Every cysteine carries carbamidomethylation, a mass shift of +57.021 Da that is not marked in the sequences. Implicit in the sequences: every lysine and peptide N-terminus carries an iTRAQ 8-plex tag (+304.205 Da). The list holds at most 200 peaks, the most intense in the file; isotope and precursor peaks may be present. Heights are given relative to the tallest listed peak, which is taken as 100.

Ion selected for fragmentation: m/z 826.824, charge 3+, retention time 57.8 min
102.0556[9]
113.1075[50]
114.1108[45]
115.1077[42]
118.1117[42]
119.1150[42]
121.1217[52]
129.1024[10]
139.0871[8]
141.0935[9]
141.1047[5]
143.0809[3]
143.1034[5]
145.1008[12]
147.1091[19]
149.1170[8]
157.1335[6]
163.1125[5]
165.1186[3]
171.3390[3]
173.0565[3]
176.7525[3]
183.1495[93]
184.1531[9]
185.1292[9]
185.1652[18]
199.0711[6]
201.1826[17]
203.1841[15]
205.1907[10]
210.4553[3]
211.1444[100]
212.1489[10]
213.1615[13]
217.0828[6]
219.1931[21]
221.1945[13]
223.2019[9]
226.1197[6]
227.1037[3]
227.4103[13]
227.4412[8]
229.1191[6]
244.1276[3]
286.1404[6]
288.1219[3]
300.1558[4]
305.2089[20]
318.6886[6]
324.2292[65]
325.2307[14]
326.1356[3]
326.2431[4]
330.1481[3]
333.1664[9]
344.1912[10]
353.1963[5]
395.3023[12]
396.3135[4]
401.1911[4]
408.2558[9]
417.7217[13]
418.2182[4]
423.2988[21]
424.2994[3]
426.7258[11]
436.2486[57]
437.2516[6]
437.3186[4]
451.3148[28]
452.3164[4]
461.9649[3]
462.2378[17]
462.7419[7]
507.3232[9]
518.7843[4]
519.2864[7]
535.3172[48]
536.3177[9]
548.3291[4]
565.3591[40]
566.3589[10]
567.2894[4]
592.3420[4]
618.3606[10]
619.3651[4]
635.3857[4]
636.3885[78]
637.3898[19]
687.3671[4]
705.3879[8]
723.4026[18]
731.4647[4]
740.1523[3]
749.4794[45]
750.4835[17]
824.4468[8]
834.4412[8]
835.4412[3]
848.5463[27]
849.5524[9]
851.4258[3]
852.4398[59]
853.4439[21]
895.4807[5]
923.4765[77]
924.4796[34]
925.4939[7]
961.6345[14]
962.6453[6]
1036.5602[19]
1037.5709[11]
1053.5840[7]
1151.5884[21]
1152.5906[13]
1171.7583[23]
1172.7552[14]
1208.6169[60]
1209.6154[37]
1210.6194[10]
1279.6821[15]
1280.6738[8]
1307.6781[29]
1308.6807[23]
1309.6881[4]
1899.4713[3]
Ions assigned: y1 451.3148, y2 565.3591, y3 636.3885, y4 749.4794, y5 848.5463, y6 961.6345, y8 1171.7583, b1 436.2486, b2 535.3172, b4 723.4026, b5 852.4398, b6 923.4765, b7 1036.5602, b8 1151.5884, b9 1208.6169, b10 1307.6781, y2-NH3 548.3291, y4-H2O 731.4647, b3-H2O 618.3606, b4-H2O 705.3879, b5-H2O 834.4412, a1 408.2558, a2 507.3232, a5 824.4468, a6 895.4807, a10 1279.6821, int. AL-CO 157.1335, int. DG 173.0565, int. PI-CO 183.1495, int. AL 185.1292, int. SE-H2O 199.0711, int. PI 211.1444, int. SE 217.0828, int. LD 229.1191, int. LDG 286.1404, int. ALD 300.1558, int. PIL 324.2292, int. ILV 326.2431, imm(E) 102.0556, whole tag 305.2089, reporter 113.1075, reporter 114.1108, reporter 115.1077, reporter 118.1117, reporter 119.1150, reporter 121.1217, int. PI-CO M+1 184.1531, int. PI M+1 212.1489, int. PIL M+1 325.2307, b1 M+1 437.2516, y1 M+1 452.3164, b2 M+1 536.3177, y2 M+1 566.3589, b3-H2O M+1 619.3651, y3 M+1 637.3898, y4 M+1 750.4835, b5-H2O M+1 835.4412, y5 M+1 849.5524, b5 M+1 853.4439, b6 M+1 924.4796, y6 M+1 962.6453, b7 M+1 1037.5709, b8 M+1 1152.5906, y8 M+1 1172.7552, b9 M+1 1209.6154, b9 M+2 1210.6194, b10 M+1 1308.6807, b10 M+2 1309.6881
Best candidate: MVTSEALDGVPILVLANK [90%]
Molecular formula: C97[13C]14H192N26[15N]2O32S; Theoretical neutral mass: 2477.4389 Da; Matched intensity: 78%; Cleavages seen: 15 of 17; Residues the ladder does not order: T3-S4, P11-I12

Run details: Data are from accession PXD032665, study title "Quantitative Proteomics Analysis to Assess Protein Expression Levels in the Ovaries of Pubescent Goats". The sample under study is from Capra hircus. Experimental condition: strain: Anhui white goat; material: ovary; itraq mix: prepubertal and pubertal ovaries. Cleavage enzyme: trypsin. Spectra from Q Exactive HF.